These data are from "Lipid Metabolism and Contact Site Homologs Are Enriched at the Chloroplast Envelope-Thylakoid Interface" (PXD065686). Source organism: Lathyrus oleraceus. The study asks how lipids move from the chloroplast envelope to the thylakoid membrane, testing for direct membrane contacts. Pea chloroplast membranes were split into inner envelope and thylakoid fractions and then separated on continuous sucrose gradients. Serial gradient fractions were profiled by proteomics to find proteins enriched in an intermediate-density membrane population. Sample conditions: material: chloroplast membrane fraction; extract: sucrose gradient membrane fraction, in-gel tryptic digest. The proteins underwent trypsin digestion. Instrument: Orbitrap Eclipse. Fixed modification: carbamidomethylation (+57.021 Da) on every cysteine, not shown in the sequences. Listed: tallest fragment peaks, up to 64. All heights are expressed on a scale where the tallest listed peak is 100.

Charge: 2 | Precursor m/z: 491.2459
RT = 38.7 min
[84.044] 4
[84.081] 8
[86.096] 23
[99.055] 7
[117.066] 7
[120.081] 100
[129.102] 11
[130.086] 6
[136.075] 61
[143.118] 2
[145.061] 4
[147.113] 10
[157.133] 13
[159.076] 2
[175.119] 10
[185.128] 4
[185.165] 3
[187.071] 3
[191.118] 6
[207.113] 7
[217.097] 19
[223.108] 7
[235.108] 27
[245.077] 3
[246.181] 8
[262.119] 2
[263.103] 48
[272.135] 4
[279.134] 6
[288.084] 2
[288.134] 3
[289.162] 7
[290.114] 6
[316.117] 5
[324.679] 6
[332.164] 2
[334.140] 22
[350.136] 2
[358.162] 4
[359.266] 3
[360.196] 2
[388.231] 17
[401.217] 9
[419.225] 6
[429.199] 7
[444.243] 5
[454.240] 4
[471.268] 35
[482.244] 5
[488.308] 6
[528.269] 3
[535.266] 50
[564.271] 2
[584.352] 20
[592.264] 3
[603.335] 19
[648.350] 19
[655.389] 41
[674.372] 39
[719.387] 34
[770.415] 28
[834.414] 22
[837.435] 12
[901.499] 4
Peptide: FDAIM[Oxidation]VNR
Probability correct: 99%
Alternatives: none
Modifications: oxidation on M5; Precursor mass error: +2.3 ppm; Intensity explained: 63%; From protein: Uncharacterized protein (KIW84_062968, A0A9D4W8E9); Location: 125-132; Taxon: Pisum sativum; Order not shown by the fragments: none
Assigned peaks:
[84.044] 4 [n/a]
[84.081] 8 [n/a]
[86.096] 23 [imm(L/I)]
[99.055] 7 [n/a]
[117.066] 7 [n/a]
[120.081] 100 [imm(F)]
[129.102] 11 [n/a]
[130.086] 6 [n/a]
[136.075] 61 [n/a]
[143.118] 2 [n/a]
[145.061] 4 [n/a]
[147.113] 10 [n/a]
[157.133] 13 [int. AI-CO]
[159.076] 2 [int. DA-CO]
[175.119] 10 [y1]
[185.128] 4 [int. AI]
[185.165] 3 [n/a]
[187.071] 3 [int. DA]
[191.118] 6 [n/a]
[207.113] 7 [n/a]
[217.097] 19 [n/a]
[223.108] 7 [n/a]
[235.108] 27 [a2]
[245.077] 3 [n/a]
[246.181] 8 [n/a]
[262.119] 2 [n/a]
[263.103] 48 [b2]
[272.135] 4 [y2-NH3]
[279.134] 6 [n/a]
[288.084] 2 [n/a]
[288.134] 3 [n/a]
[289.162] 7 [y2]
[290.114] 6 [n/a]
[316.117] 5 [n/a]
[324.679] 6 [y5++]
[332.164] 2 [int. AIM[Oxidation]]
[334.140] 22 [b3]
[350.136] 2 [n/a]
[358.162] 4 [n/a]
[359.266] 3 [n/a]
[360.196] 2 [y6++]
[388.231] 17 [y3]
[401.217] 9 [n/a]
[419.225] 6 [n/a]
[429.199] 7 [n/a]
[444.243] 5 [n/a]
[454.240] 4 [n/a]
[471.268] 35 [y4-CH4SO]
[482.244] 5 [p-H2O++]
[488.308] 6 [n/a]
[528.269] 3 [n/a]
[535.266] 50 [y4]
[564.271] 2 [n/a]
[584.352] 20 [y5-CH4SO]
[592.264] 3 [n/a]
[603.335] 19 [n/a]
[648.350] 19 [y5]
[655.389] 41 [y6-CH4SO]
[674.372] 39 [n/a]
[719.387] 34 [y6]
[770.415] 28 [y7-CH4SO]
[834.414] 22 [y7]
[837.435] 12 [n/a]
[901.499] 4 [n/a]